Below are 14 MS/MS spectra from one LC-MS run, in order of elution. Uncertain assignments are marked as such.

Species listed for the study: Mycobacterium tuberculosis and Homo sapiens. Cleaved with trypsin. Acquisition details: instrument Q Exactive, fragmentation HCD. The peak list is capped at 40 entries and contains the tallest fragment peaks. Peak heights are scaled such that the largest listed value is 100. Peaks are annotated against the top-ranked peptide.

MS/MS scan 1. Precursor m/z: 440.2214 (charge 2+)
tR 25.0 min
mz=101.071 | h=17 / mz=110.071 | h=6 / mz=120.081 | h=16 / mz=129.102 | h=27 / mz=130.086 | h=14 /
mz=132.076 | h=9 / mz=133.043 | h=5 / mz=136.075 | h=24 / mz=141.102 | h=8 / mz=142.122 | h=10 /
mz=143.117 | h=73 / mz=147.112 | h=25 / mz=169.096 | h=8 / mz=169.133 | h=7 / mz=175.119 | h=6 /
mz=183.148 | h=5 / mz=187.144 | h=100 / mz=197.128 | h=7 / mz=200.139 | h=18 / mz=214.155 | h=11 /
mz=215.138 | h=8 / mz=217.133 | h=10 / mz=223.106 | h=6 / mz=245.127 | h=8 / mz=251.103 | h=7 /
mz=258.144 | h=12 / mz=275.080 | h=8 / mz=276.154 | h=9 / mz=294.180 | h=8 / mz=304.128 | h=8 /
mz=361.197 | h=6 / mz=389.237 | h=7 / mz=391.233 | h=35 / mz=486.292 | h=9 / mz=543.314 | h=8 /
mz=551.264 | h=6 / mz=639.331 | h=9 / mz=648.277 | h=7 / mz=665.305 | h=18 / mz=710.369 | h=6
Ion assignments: 120.081 [F immonium] | 129.102 [y1-H2O] | 130.086 [y1-NH3] | 133.043 [C(cam) immonium] | 147.112 [y1] | 187.144 [a2] | 197.128 [b2-H2O] | 215.138 [b2] | 217.133 [int PF-CO] | 245.127 [int PF] | 275.080 [int NC[+57.0215]] | 294.180 [y2] | 391.233 [y3] | 551.264 [y4] | 648.277 [y5-NH3] | 665.305 [y5]
Top hit: TINC[+57.0215]PFK - 0.99

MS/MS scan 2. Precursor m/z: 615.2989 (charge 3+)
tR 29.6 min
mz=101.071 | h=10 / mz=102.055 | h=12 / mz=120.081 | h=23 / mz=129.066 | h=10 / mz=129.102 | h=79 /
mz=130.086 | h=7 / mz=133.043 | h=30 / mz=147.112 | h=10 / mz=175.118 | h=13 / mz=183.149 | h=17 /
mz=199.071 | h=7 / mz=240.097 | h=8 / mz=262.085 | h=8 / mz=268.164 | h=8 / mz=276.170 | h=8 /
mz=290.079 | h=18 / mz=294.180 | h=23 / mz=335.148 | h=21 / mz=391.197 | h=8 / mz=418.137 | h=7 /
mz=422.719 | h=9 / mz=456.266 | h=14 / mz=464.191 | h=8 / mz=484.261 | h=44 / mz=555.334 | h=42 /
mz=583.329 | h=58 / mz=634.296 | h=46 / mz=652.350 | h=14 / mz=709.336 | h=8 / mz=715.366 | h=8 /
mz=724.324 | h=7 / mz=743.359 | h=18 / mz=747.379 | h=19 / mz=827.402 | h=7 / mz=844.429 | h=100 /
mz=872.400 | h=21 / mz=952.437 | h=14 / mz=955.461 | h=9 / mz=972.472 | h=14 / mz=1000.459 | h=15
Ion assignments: 101.071 [Q immonium] | 133.043 [C(cam) immonium] | 175.118 [y1] | 335.148 [y2] | 634.296 [y5] | 709.336 [y12²⁺]
Top hit: LTDPRGAQAHYQ[+0.9840]AVC[+57.0215]R - 0.50

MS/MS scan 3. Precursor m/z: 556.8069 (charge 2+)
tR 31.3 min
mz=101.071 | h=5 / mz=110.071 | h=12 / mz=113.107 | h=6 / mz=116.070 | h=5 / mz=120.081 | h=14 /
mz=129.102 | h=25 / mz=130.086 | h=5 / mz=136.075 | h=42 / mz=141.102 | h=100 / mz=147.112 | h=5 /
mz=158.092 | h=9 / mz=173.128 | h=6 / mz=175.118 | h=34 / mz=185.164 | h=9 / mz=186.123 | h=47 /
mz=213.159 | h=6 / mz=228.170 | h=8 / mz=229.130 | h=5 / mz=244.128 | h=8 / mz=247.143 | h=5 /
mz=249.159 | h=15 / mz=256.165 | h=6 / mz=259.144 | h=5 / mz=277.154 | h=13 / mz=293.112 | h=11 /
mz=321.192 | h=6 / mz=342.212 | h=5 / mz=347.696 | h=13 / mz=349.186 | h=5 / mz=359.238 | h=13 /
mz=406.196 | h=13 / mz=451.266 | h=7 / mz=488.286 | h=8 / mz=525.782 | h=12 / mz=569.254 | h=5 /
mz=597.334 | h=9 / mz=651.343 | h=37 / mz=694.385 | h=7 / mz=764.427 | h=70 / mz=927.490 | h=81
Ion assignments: 136.075 [Y immonium] | 158.092 [y1-NH3] | 175.118 [y1] | 186.123 [b2] | 229.130 [y2-NH3] | 249.159 [int YL-CO] | 277.154 [int YL] | 293.112 [int YE] | 321.192 [a3] | 342.212 [y3-NH3] | 349.186 [b3] | 359.238 [y3] | 406.196 [int LYE] | 488.286 [y4] | 651.343 [y5] | 764.427 [y6] | 927.490 [y7]
Top hit: GKYLYEIAR - 0.99

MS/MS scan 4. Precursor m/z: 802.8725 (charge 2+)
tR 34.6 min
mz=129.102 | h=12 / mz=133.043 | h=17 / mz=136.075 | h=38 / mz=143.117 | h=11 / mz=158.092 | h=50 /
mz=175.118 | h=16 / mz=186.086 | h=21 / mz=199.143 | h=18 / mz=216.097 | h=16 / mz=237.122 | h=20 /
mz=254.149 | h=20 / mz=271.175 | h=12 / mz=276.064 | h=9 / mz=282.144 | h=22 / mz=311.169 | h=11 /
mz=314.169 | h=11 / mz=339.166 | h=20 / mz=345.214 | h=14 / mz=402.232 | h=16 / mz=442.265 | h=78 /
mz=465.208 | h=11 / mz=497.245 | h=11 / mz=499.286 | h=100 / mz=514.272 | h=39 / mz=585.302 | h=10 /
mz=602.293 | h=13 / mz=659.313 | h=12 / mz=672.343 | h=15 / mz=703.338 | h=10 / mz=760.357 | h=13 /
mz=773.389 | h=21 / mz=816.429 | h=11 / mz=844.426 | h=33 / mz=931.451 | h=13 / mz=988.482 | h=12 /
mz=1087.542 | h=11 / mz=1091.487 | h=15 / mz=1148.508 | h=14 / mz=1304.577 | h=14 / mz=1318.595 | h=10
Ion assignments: 129.102 [y1-H2O] | 133.043 [C(cam) immonium] | 158.092 [a2] | 186.086 [b2] | 216.097 [int TGG] | 345.214 [y3] | 442.265 [y4] | 602.293 [y5] | 703.338 [y6] | 816.429 [y7] | 931.451 [y8] | 1091.487 [y9] | 1318.595 [y12]
Top hit: [+57.0215]-GATGGLC[+57.0215]DLTC[+57.0215]PPTK - 0.70

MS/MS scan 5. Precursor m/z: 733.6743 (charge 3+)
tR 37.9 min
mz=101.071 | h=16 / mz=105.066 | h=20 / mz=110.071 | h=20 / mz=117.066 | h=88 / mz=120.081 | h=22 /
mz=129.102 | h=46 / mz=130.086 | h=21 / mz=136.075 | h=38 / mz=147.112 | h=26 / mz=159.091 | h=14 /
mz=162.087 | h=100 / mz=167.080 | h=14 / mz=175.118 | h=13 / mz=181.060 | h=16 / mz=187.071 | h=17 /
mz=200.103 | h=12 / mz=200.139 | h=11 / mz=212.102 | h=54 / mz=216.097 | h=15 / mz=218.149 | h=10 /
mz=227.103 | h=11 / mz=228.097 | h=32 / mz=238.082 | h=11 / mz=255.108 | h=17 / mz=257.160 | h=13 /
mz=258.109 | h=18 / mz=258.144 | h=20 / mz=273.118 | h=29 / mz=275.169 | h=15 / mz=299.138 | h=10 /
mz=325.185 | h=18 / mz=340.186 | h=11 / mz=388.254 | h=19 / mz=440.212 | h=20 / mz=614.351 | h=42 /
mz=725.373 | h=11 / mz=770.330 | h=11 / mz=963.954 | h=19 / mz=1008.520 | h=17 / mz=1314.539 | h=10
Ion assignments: 101.071 [Q immonium] | 110.071 [H immonium] | 117.066 [a1] | 120.081 [F immonium] | 129.102 [y1-H2O] | 130.086 [y1-NH3] | 147.112 [y1] | 255.108 [b2-H2O] | 257.160 [y2-H2O] | 258.144 [y2-NH3] | 273.118 [b2] | 275.169 [y2] | 325.185 [int PNL] | 340.186 [int PEL] | 388.254 [y3] | 440.212 [int PNLD] | 614.351 [y5] | 725.373 [y6-NH3] | 963.954 [y16²⁺] | 1008.520 [y8]
Top hit: [+57.0215]-SQPNLDTC[+57.0215]AFHEQPELQK - 0.40

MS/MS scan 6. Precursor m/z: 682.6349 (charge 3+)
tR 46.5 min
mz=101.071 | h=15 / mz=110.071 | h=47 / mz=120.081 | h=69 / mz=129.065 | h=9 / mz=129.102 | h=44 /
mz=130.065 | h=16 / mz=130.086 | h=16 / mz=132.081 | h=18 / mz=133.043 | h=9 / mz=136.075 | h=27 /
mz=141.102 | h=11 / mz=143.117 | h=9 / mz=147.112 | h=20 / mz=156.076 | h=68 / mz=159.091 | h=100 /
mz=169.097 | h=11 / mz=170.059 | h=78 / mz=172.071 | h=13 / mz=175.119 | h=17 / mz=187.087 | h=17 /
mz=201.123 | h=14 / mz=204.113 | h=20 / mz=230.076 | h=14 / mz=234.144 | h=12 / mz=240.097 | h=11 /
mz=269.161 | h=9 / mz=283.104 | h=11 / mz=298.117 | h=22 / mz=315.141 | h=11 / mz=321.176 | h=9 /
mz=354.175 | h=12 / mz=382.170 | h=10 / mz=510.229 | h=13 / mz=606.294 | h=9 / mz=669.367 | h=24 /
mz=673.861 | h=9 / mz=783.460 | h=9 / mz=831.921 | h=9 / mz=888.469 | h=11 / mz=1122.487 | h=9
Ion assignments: 101.071 [Q immonium] | 110.071 [H immonium] | 120.081 [F immonium] | 133.043 [C(cam) immonium] | 156.076 [y1] | 159.091 [W immonium] | 269.161 [y2] | 298.117 [b2-NH3] | 315.141 [b2] | 606.294 [y5]
Top hit: WQQGNVFSC[+57.0215]SVM[+15.9949]HEALH - 0.80

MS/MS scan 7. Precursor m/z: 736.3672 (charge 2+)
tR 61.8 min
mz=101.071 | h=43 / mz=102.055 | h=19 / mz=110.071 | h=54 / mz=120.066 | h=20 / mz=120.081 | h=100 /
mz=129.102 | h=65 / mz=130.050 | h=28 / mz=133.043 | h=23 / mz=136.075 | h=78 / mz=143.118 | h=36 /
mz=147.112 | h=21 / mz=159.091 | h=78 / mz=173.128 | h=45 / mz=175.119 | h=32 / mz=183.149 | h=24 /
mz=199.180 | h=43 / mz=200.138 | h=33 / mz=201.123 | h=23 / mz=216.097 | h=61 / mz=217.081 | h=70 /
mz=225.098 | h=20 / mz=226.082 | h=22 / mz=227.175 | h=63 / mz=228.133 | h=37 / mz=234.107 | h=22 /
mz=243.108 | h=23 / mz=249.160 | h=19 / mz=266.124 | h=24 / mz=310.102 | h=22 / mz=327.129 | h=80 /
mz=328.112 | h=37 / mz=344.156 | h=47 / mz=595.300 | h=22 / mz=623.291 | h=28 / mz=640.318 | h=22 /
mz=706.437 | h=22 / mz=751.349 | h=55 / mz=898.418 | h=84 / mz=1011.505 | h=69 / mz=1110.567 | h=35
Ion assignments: 101.071 [Q immonium] | 102.055 [y1-H2O] | 110.071 [H immonium] | 120.066 [y1] | 120.081 [F immonium] | 143.118 [a2] | 159.091 [W immonium] | 200.138 [int VQ-CO] | 216.097 [y2-H2O] | 217.081 [y2-NH3] | 228.133 [int VQ] | 234.107 [y2] | 243.108 [int QN] | 266.124 [int HQ] | 344.156 [y3-H2O] | 595.300 [a5] | 623.291 [b5] | 751.349 [b6] | 898.418 [b7] | 1011.505 [b8] | 1110.567 [b9]
Top hit: GIWEHQFLVQNT - 0.99

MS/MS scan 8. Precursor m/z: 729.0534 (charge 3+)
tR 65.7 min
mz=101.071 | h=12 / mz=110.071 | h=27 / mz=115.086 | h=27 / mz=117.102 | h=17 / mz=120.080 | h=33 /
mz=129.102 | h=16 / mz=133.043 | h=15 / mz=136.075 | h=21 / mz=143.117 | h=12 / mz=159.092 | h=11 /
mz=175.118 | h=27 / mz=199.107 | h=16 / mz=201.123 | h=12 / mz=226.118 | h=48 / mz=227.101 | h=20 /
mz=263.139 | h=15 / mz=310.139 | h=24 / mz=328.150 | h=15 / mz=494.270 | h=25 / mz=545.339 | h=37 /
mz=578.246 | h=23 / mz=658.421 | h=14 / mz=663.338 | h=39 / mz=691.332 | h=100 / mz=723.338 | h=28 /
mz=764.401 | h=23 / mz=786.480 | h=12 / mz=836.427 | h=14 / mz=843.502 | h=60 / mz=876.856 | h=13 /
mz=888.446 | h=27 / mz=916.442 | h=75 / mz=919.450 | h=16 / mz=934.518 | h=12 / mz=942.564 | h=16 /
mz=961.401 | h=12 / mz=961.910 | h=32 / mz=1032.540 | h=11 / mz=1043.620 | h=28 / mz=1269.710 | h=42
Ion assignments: 101.071 [Q immonium] | 120.080 [F immonium] | 133.043 [C(cam) immonium] | 175.118 [y1] | 199.107 [int PE-CO] | 201.123 [int TV] | 226.118 [int PQ] | 227.101 [int PE] | 310.139 [int PET-H2O] | 328.150 [int PET] | 545.339 [y5] | 578.246 [b4] | 658.421 [y6] | 663.338 [a5] | 691.332 [b5] | 786.480 [y7] | 843.502 [y8] | 888.446 [a7] | 916.442 [b7] | 942.564 [y9] | 1043.620 [y10] | 1269.710 [y12]
Top hit: [+57.0215]-RFC[+57.0215]GLPQPETVGQLGTVLR - 0.70

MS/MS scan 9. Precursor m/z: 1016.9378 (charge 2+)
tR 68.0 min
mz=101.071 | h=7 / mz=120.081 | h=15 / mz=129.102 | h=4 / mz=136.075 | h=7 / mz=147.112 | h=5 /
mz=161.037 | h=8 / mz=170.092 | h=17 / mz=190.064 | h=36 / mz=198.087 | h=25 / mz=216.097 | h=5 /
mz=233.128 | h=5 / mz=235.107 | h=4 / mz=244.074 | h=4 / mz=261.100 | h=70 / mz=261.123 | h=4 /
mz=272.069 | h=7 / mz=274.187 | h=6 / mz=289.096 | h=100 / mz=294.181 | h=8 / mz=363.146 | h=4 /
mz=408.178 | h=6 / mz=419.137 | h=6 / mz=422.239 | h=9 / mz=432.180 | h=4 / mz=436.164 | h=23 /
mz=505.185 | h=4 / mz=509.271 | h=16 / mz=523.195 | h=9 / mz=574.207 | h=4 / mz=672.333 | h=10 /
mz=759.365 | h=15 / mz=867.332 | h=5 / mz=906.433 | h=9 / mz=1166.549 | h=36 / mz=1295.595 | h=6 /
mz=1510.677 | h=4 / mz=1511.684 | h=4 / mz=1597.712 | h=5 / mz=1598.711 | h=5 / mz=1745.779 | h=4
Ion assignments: 101.071 [Q immonium] | 120.081 [F immonium] | 129.102 [y1-H2O] | 136.075 [Y immonium] | 147.112 [y1] | 190.064 [a1] | 198.087 [int SQ-H2O] | 216.097 [int SQ] | 233.128 [int PY-CO] | 235.107 [int FS] | 261.100 [a2] | 261.123 [int PY] | 289.096 [b2] | 294.181 [y2] | 422.239 [y4] | 436.164 [b3] | 505.185 [b4-H2O] | 509.271 [y5] | 523.195 [b4] | 672.333 [y6] | 759.365 [y7] | 867.332 [b7] | 906.433 [y8] | 1166.549 [y10] | 1295.595 [y11] | 1510.677 [y13] | 1511.684 [y13 iso1] | 1597.712 [y14] | 1598.711 [y14 iso1]
Top hit: [+57.0215]-C[+57.0215]AFSSQEPYFSYSGAFK - 0.50

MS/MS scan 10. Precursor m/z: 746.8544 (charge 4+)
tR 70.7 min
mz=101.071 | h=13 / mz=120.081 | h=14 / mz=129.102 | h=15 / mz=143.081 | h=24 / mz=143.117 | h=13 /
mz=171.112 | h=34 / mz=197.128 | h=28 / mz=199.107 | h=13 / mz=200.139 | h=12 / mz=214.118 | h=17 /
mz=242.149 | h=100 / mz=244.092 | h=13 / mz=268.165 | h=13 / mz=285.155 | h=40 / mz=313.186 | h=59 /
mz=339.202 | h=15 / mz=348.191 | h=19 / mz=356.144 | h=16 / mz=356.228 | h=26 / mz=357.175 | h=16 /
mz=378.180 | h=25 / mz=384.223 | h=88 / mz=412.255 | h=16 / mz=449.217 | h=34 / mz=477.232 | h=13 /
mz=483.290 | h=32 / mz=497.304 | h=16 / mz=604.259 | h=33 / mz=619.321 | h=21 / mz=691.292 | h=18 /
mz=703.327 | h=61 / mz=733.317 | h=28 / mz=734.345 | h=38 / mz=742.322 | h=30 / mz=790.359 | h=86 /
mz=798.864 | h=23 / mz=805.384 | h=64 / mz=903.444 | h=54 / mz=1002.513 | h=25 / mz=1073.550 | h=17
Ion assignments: 101.071 [Q immonium] | 129.102 [y1-H2O] | 171.112 [a2] | 199.107 [b2] | 200.139 [y2-H2O] | 242.149 [int AVA] | 285.155 [int AVN] | 357.175 [int LQD] | 378.180 [y3] | 449.217 [y4] | 619.321 [y6] | 733.317 [b14-H2O²⁺] | 734.345 [y7] | 742.322 [b14²⁺] | 798.864 [b15²⁺] | 805.384 [y8]
Top hit: TPGAVNAC[+57.0215]H[+57.0215]LSC[+57.0215]SALLQDNIADAVAC[+57.0215]AK - 0.35

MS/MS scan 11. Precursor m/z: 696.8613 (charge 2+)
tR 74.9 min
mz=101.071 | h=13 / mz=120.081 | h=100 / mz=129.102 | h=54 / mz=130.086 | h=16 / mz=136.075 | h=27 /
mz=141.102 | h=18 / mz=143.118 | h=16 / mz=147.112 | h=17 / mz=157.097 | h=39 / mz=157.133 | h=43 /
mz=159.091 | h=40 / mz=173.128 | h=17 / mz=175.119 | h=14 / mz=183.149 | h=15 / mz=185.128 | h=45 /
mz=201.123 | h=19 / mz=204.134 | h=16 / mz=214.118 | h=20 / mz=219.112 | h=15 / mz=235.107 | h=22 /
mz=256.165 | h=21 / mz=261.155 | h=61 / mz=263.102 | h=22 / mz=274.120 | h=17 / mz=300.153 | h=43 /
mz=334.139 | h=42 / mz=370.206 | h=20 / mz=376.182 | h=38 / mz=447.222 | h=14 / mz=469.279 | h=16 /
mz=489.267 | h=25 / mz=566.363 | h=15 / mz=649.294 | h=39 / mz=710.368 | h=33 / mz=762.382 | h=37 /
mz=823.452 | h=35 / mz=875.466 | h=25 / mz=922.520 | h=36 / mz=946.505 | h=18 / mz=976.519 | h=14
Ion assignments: 120.081 [F immonium] | 129.102 [y1-H2O] | 130.086 [y1-NH3] | 147.112 [y1] | 157.133 [a2] | 185.128 [b2] | 204.134 [y2] | 219.112 [int FA] | 235.107 [int DF-CO] | 263.102 [int DF] | 274.120 [int LC[+57.0215]] | 300.153 [b3] | 334.139 [int ADF] | 376.182 [y3] | 447.222 [b4] | 489.267 [y4] | 649.294 [y5] | 762.382 [y6] | 875.466 [y7] | 946.505 [y8]
Top hit: LADFALLC[+57.0215]LD[+57.0215]GK - 0.70

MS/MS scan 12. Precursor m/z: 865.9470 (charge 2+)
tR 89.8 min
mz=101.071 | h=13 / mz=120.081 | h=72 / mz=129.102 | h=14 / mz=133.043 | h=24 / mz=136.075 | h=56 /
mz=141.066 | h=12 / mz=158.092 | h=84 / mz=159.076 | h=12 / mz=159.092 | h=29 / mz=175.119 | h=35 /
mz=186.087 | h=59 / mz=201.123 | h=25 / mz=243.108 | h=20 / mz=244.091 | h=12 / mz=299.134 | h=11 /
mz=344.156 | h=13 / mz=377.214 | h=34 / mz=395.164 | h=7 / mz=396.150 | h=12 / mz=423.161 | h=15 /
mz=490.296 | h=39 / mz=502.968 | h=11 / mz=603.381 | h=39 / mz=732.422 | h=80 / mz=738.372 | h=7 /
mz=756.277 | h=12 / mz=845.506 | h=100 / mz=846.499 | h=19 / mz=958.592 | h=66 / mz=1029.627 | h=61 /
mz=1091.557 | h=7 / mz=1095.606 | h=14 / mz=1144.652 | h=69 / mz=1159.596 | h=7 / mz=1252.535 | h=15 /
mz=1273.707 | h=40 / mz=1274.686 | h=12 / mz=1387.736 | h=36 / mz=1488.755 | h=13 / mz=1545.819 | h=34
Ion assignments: 141.066 [int GT-H2O] | 158.092 [a2] | 159.076 [int GT] | 175.119 [y1] | 186.087 [b2] | 243.108 [b3] | 244.091 [int NE] | 344.156 [b4] | 377.214 [y3] | 490.296 [y4] | 603.381 [y5] | 732.422 [y6] | 756.277 [b8-NH3] | 845.506 [y7] | 958.592 [y8] | 1029.627 [y9] | 1144.652 [y10] | 1273.707 [y11] | 1387.736 [y12] | 1545.819 [y14]
Top hit: [+57.0215]-GAGTNEDALIEILTTR - 0.65

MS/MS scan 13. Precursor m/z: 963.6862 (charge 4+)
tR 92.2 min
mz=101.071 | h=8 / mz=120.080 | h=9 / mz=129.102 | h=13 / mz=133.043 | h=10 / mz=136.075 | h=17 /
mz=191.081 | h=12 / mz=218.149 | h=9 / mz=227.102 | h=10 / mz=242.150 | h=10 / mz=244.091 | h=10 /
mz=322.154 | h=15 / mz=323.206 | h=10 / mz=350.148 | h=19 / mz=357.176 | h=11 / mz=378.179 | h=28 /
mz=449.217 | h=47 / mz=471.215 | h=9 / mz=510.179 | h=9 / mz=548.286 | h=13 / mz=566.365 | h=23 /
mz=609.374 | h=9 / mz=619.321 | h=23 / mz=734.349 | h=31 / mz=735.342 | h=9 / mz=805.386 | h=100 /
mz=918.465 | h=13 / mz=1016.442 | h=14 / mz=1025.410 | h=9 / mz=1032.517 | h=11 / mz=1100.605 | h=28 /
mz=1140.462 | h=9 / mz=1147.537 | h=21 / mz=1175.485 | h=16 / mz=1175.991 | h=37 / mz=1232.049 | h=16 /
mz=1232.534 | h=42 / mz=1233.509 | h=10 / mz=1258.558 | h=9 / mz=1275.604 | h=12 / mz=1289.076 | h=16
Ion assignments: 101.071 [Q immonium] | 129.102 [y1-H2O] | 133.043 [C(cam) immonium] | 136.075 [Y immonium] | 218.149 [y2] | 242.150 [int LQ] | 244.091 [int QD] | 322.154 [a2] | 350.148 [b2] | 357.176 [int LQD] | 378.179 [y3] | 449.217 [y4] | 471.215 [int LQDN] | 510.179 [b3] | 548.286 [y5] | 619.321 [y6] | 734.349 [y7] | 805.386 [y8] | 918.465 [y9] | 1016.442 [b18²⁺] | 1025.410 [b8] | 1032.517 [y10] | 1147.537 [y11] | 1175.485 [b21²⁺] | 1175.991 [b21²⁺ iso1] | 1275.604 [y12]
Top hit: YWC[+57.0215]NDGKTPGAVNAC[+57.0215]HLSC[+57.0215]SALLQDNIADAVAC[+57.0215]AK picked at isotope +1 - 0.50; or YWC[+57.0215]NDGKTPGAVN[+0.9840]AC[+57.0215]HLSC[+57.0215]SALLQDNIADAVAC[+57.0215]AK - 0.35

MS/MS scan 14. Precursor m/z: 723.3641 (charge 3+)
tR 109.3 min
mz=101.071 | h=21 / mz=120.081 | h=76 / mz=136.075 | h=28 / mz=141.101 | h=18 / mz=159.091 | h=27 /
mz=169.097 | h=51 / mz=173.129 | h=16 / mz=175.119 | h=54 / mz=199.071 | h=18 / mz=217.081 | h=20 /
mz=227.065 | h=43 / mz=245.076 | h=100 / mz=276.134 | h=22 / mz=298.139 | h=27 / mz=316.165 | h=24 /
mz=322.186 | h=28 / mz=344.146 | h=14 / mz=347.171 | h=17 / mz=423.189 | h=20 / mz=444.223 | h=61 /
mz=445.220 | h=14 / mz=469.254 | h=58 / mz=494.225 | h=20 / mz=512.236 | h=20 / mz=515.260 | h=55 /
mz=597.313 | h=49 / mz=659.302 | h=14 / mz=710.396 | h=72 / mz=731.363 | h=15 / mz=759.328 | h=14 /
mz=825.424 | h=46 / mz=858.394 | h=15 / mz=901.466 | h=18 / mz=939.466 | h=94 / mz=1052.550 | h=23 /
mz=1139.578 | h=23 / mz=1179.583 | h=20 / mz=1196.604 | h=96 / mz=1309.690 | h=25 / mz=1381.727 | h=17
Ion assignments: 101.071 [Q immonium] | 175.119 [y1] | 347.171 [y3] | 494.225 [y9²⁺] | 825.424 [y15²⁺]
Top hit: TRGGGSSPQRPPSQGRPDDGR picked at isotope +3 - 0.35; or PM[+15.9949]ALGGTGGSLSPSLDFQLFR picked at isotope +1 - 0.20